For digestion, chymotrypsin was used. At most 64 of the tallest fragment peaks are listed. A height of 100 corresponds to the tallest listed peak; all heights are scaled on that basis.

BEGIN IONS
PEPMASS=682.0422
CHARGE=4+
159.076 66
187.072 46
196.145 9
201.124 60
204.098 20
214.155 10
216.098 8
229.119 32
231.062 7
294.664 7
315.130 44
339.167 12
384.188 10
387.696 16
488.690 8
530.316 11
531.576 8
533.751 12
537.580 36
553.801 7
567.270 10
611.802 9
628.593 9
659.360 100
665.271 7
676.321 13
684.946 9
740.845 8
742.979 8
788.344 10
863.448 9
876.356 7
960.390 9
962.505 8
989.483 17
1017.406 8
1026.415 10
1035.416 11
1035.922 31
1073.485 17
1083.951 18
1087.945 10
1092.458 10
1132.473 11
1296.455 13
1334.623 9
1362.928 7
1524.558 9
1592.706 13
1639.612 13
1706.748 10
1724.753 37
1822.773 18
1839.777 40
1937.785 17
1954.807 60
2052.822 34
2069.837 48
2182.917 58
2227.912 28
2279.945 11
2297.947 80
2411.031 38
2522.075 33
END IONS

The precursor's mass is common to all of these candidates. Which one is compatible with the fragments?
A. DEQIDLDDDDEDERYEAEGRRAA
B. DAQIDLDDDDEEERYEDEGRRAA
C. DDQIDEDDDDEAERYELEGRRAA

The answer is B. The counts of b and y ions that match are 2 for A, 17 for B and 3 for C.

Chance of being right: 0.99
Ion assignments: y5 (530.316) | y6 (659.360) | y7 2+ (387.696) | y9 2+ (533.751) | y10 2+ (611.802) | y11 2+ (676.321) | y12 2+ (740.845) | y14 (1724.753) | y15 (1839.777) | y16 (1954.807) | y17 (2069.837) | y17 2+ (1035.416) | y18 (2182.917) | y19 (2297.947) | y20 (2411.031) | b2 (187.072) | b3 (315.130) | y11-NH3 (1334.623) | y13-NH3 (1592.706) | y14-H2O (1706.748) | y16-NH3 (1937.785) | y17-NH3 (2052.822) | y17-H2O 2+ (1026.415) | y19-H2O (2279.945) | y21-NH3 (2522.075) | a2 (159.076) | ID-CO internal (201.124) | ID internal (229.119) | DD internal (231.062)